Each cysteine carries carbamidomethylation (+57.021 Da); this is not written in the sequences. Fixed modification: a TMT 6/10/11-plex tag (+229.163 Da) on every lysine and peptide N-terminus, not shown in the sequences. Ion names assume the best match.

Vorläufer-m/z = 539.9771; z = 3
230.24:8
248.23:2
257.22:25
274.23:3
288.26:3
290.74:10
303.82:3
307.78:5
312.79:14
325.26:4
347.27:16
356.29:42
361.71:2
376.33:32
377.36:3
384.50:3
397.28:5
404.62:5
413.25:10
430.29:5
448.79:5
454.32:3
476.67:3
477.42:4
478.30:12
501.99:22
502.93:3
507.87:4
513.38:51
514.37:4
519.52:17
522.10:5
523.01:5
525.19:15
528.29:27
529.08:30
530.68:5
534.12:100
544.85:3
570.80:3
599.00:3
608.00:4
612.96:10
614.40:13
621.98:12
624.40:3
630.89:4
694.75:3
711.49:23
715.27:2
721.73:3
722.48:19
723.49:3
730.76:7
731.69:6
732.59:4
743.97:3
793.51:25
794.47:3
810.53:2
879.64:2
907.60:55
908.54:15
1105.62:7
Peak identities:
ion	m/z
p-H2O+++	534.12
b6	907.60
y2	513.38
y4++	356.29
y1	376.33
y2++	257.22
b5	793.51
y4	711.49
b4	722.48
b6 13C	908.54
y3	614.40
b2	478.30
y5++	413.25
b8	1105.62
y3++	307.78
b5++	397.28
y6++	448.79
y2 13C	514.37
b5 13C	794.47
y8++	570.80
b4 13C	723.49
b6++	454.32
ID: FTPFANPTHK
Est. probability: 99%
Precursor mass error: +0.9 ppm
Organism: Homo sapiens
Observed mass: 1616.909 Da
Order taken from the database: F1-T2, P3-F4

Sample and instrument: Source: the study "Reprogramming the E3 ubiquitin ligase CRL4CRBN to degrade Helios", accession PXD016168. The sample is from Homo sapiens. Sample conditions: run type: fraction series; strain: Jurkat; material: cells; health: T-cell acute lymphoblastic leukemia cell line; time: 4 hours; tmt channels: vehicle (DMSO) x3, ALV1 1 µM, ALV2 1 µM; fraction: 11. Proteolysis: trypsin. Setup: Orbitrap Fusion Lumos, CID. Expect fragment mass errors of up to 0.5 m/z.